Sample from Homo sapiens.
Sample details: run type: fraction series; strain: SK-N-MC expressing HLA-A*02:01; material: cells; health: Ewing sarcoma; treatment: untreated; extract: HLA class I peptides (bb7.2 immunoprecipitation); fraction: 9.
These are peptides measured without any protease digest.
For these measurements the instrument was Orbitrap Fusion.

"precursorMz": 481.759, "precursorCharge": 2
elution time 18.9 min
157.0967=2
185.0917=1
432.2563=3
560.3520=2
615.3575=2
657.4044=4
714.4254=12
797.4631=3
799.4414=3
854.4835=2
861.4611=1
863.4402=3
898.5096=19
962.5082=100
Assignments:
ion	m/z
prec+	962.5082
y_7+	714.4254
y_6+	657.4044
y_4+	432.2563
y_8-CH4SO+	797.4631
y_5+	560.3520
b_2-CH4SO+	185.0917
y_8+	861.4611
Sequence: TM(ox)GPKGRTV - 0.90
Calculated monoisotopic mass: 961.5015 Da
Intensity explained: 81%
Bond coverage: 5 of 8
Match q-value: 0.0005
Taxon: Homo sapiens
Measured neutral mass: 961.503 Da
Order taken from the database: G6-V9